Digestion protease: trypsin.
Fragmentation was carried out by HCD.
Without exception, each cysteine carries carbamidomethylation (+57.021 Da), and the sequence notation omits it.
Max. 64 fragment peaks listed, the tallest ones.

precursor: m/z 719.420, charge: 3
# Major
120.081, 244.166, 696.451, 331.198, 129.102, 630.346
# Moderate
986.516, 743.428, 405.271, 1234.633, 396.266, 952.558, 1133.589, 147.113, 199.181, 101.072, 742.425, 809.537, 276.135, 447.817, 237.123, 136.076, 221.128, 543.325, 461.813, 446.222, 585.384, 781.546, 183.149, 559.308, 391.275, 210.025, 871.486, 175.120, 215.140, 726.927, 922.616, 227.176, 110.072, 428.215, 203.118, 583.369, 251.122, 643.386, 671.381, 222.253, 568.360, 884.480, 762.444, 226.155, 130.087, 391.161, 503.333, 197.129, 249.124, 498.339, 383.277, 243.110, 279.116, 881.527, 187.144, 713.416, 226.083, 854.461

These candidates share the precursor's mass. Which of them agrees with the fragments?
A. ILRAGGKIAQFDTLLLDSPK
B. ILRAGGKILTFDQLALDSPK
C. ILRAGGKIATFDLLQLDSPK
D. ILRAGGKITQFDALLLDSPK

Chosen: B (ILRAGGKILTFDQLALDSPK). A count of matched b and y ions gives 11 for A, 20 for B, 11 for C and 11 for D.

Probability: 0.99
What each peak is: y1 +K 147.11, y2 +P 244.17, y3 +S 331.20, y4 +D 446.22, y5 +L 559.31, y6 +A 630.35, y7 +L 743.43, y8 +Q 871.49, y9 +D 986.52, y10 +F 1133.59, y11 +T 1234.63, b2 +IL 227.18, b3 +R 383.28, b6 +AGG 568.36, b7 +K 696.45, b8 +I 809.54, b8++ 405.27, b9 +L 922.62, b9++ 461.81, b12++ +TFD 643.39, y1-H2O 129.10, y1-NH3 130.09, y2-H2O 226.16, y4-H2O 428.22, y8-NH3 854.46, b8-H2O++ 396.27, b10-H2O++ 503.33, a2 199.18, a8 781.55, precursor-H2O+++ 713.42, int. LT-CO 187.14, int. LT-H2O 197.13, int. LT 215.14, int. TF-CO 221.13, int. TF 249.12, int. FDQ 391.16, Q immonium 101.07, F immonium 120.08